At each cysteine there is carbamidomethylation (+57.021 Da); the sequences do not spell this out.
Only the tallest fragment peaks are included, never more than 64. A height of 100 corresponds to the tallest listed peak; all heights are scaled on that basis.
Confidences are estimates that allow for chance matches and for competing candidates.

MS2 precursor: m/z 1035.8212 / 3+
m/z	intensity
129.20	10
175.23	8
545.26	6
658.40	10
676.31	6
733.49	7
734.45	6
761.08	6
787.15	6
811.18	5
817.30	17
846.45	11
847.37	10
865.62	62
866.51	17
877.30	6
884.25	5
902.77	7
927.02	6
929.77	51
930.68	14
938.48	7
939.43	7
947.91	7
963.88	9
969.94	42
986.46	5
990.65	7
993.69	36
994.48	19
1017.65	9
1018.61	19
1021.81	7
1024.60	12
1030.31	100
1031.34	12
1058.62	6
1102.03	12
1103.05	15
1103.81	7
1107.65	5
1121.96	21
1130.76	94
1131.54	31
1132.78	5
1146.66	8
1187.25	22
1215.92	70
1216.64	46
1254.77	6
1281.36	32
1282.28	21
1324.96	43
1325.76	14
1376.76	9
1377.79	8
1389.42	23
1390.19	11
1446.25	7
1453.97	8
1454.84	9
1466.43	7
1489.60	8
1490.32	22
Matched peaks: 175.23 -> y1; 1017.65 -> y9; 1146.66 -> y10; 865.62 -> y16 2+; 929.77 -> y17 2+; 1058.62 -> y19 2+; 1102.03 -> y20 2+; 1130.76 -> y21 2+; 1187.25 -> y22 2+; 1215.92 -> y23 2+; 1281.36 -> y24 2+; 1324.96 -> y25 2+; 1389.42 -> y26 2+; 1453.97 -> y27 2+; 969.94 -> y27 3+; 545.26 -> b5; 676.31 -> b6; 733.49 -> b7; 846.45 -> b8; 990.65 -> b10; 1376.76 -> b13; 1466.43 -> b28 2+; 658.40 -> b6-H2O; 817.30 -> y7 or y15 2+; 1121.96 -> y21-H2O 2+ or y21-NH3 2+; 1377.79 -> b13 iso1
Putative peptide: KAEESMGIGSEEKPGTGRDEAEMSPVVER - secure
Elemental formula: C126H209N37O50S2
Calculated mass: 3104.4390 Da
Matched intensity: 52%
Cleavages seen: 14 of 28
From protein: Paralemmin-3 (PALM3, A6NDB9)
Position in protein: 397-425
Organism: Homo sapiens
Measured neutral mass: 3104.442 Da

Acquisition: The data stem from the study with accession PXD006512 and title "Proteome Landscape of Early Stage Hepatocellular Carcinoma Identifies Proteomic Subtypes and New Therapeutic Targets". Organism of origin: Homo sapiens. Digestion was done with trypsin. Measured on Orbitrap Fusion (HCD). Expect fragment mass errors of up to 0.5 m/z.